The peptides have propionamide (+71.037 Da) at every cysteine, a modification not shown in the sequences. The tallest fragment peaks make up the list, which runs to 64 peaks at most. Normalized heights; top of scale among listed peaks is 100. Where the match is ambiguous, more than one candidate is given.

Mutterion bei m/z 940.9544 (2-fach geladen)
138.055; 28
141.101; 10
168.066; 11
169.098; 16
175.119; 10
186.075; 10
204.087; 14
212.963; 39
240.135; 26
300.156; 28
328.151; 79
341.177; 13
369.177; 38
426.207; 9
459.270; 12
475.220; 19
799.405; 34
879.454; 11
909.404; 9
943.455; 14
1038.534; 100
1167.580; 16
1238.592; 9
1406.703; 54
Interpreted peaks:
| m/z | ion |
|---|---|
| 175.119 | y1+ |
| 459.270 | y4+ |
| 799.405 | y7+ |
| 1038.534 | y10+ |
| 1167.580 | y11+ |
| 1406.703 | y14+ |
| 328.151 | b3+ |
| 475.220 | b4+ |
| 300.156 | a3+ |
| 141.101 | int(PA-CO) |
| 169.098 | int(PA) |
| 240.135 | int(PAA) |
| 369.177 | int(PAAE) |
Match: (ac)-ADVFPAAEPAAPQDVANR (0.90)
Mods: acetylation on the N-terminus; Theoretical neutral mass: 1879.9064 Da; Matched intensity: 73%; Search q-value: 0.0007; Protein match: Protein kinase C alpha type (PRKCA, P04409); Organism: Bos taurus; Precursor neutral mass: 1879.894 Da; Order not shown by the fragments: A1-V3, P5-A7, P9-A11, P12-D14, V15-N17

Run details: Source organism: Bos taurus. Conditions of this sample: strain: German Holstein; material: kidney cortex and medulla; medium: total mixed ration, 15% crude protein. The enzyme used for digestion was trypsin. Measured on Q Exactive HF.